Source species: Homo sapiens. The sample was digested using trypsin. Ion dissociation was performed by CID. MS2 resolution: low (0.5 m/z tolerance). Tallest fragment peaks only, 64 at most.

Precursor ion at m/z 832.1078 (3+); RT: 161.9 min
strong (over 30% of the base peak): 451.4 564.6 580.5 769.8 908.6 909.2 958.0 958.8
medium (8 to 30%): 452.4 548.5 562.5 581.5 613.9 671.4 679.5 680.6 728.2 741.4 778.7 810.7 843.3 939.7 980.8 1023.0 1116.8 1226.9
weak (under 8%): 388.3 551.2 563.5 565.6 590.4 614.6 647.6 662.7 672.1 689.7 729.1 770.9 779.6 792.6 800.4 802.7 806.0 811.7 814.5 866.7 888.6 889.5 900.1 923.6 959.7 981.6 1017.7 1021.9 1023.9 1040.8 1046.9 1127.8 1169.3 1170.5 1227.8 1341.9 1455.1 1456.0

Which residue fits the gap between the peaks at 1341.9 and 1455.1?
A residue mass of 113.1, that of leucine or isoleucine (L/I), matches the observed gap of 113.2.

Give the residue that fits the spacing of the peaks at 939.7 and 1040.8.
Observed 101.1, residue mass 101.0, matched to threonine (T).

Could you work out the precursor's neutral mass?
2493.302 Da, found by subtracting 1.00728 from the m/z and multiplying the difference by 3.

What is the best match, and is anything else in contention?
(tmtpro)-LGFDENFVDLTEMVEK(tmtpro)
Confidence: 0.99

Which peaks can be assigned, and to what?
y1 +K(tmtpro) 451.4, y2 +E 580.5, y3 +V 679.5, y4 +M 810.7, y5 +E 939.7, y6 +T 1040.8, b5 866.7, b6 +N 980.8, b7 +F 1127.8, b7 2+ 564.6, b8 +V 1226.9, b8 2+ 613.9, b9 +D 1341.9, b9 2+ 671.4, b10 +L 1455.1, b10 2+ 728.2, b11 2+ +T 778.7, b12 2+ +E 843.3, b13 2+ +M 908.6, b14 2+ +V 958.0, b15 2+ +E 1023.0, y2-H2O 562.5, y4-H2O 792.6, b11-H2O 2+ 769.8, y1 isotope 452.4, y2 isotope 581.5, y3 isotope 680.6, y4 isotope 811.7, b6 isotope 981.6, b8 isotope 1227.8, b10 isotope 1456.0

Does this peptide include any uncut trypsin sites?
None.

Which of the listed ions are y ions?
y1, y2, y3, y4, y5 and y6.